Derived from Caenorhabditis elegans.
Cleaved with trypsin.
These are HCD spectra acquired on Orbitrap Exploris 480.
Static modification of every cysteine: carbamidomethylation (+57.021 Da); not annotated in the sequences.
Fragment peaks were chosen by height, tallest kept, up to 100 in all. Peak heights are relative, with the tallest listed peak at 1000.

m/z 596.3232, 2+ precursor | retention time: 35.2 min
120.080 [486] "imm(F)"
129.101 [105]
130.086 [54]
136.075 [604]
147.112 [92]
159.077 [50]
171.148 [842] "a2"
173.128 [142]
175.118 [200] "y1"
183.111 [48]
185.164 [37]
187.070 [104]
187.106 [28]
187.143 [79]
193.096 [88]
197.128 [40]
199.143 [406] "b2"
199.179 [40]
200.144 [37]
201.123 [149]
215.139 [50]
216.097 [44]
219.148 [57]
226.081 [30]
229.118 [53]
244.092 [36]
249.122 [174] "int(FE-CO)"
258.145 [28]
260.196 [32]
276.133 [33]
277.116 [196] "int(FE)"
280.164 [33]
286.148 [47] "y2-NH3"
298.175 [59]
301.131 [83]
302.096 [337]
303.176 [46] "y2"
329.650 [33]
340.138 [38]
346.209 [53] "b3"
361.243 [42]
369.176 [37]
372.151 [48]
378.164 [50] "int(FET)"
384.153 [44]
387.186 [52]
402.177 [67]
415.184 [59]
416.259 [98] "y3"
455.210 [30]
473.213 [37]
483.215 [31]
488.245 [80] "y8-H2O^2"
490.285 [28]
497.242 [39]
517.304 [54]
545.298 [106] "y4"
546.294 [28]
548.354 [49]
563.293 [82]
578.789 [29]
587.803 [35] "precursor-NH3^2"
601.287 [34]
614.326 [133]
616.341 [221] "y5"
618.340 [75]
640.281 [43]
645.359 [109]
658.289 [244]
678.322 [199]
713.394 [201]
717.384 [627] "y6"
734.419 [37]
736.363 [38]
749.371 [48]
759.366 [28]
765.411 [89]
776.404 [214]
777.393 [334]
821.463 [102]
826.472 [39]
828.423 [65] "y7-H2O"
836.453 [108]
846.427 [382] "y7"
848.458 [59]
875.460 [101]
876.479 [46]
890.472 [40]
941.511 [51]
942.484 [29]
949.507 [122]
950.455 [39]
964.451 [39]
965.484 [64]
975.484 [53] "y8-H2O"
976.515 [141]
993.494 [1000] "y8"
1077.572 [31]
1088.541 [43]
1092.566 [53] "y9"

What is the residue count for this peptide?
10 residues.

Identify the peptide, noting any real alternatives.
1) VVFETAELQR, 0.99

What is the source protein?
C2H2-type domain-containing protein (znf-622, Q18037), residues 14 to 23.

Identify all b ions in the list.
b2 and b3.